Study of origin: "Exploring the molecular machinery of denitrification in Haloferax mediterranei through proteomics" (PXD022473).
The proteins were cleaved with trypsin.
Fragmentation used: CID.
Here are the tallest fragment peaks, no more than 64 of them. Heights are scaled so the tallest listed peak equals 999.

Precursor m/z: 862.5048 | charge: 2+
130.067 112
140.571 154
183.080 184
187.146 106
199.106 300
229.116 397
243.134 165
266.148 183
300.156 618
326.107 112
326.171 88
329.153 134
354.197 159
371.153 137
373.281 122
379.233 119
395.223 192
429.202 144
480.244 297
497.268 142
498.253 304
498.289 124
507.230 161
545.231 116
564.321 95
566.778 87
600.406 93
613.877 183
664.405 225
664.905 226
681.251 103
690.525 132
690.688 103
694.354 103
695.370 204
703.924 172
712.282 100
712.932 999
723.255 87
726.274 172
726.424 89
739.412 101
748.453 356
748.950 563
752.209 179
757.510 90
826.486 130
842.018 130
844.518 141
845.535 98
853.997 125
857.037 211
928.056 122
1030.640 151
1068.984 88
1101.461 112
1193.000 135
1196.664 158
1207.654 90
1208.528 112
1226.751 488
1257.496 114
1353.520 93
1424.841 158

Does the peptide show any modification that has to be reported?
No, none.

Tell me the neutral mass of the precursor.
Neutral mass: 1722.995 Da; formula: (m/z − 1.00728) × 2.

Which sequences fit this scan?
* VEAPTPVSVMLAGVLLK - 0.99

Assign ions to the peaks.
- 373.28: y(3) +LLK
- 600.41: y(6) +AGV
- 844.52: y(8) +ML
- 1030.64: y(10) +SV
- 1226.75: y(12) +PV
- 613.88: y(12)++
- 664.41: y(13)++ +T
- 1424.84: y(14) +P
- 712.93: y(14)++
- 748.45: y(15)++ +A
- 229.12: b(2) +VE
- 300.16: b(3) +A
- 498.25: b(5) +PT
- 703.92: y(14)-H2O++
- 480.24: b(5)-H2O
- 854.00: precursor-NH3++
- 199.11: int. PT
- 664.91: y(13)++ 13C
- 748.95: y(15)++ 13C